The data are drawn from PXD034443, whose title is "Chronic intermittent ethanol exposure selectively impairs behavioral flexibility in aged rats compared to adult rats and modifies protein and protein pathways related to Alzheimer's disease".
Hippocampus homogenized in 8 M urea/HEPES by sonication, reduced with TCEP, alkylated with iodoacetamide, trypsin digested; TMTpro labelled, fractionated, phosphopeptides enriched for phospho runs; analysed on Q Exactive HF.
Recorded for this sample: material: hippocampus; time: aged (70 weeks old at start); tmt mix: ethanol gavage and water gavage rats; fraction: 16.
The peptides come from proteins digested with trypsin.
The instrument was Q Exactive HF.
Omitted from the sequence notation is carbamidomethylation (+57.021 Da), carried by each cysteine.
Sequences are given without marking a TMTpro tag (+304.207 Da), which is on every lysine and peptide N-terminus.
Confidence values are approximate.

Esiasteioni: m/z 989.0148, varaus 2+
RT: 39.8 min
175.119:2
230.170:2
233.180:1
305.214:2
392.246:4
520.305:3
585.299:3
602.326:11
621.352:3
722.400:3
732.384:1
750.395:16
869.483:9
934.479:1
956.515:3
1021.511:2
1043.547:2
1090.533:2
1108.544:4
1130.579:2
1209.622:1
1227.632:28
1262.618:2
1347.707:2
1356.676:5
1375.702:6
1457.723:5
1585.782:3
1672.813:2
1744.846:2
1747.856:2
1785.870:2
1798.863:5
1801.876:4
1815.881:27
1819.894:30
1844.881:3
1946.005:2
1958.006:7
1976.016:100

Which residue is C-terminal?
Residue: arginine (R).

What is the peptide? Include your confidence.
SQTEPSSSPGIPSGVSR
P(correct): 99%
Other contenders: none

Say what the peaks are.
175.12 -> y1 | 602.33 -> y6 | 869.48 -> y9 | 956.52 -> y10 | 1043.55 -> y11 | 1130.58 -> y12 | 1227.63 -> y13 | 1356.68 -> y14 | 1457.72 -> y15 | 1585.78 -> y16 | 392.25 -> b1 | 520.31 -> b2 | 621.35 -> b3 | 750.40 -> b4 | 934.48 -> b6 | 1021.51 -> b7 | 1108.54 -> b8 | 1262.62 -> b10 | 1375.70 -> b11 | 585.30 -> y6-NH3 | 1209.62 -> y13-H2O | 732.38 -> b4-H2O | 1090.53 -> b8-H2O | 1785.87 -> b16-NH3 | 722.40 -> a4 | 1347.71 -> a11 | 305.21 -> whole tag

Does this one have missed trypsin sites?
None were missed.

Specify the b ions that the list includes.
b1, b2, b3, b4, b6, b7, b8, b10 and b11.

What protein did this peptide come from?
3-phosphoinositide-dependent protein kinase 1 (Pdpk1, O55173), residues 31 to 47.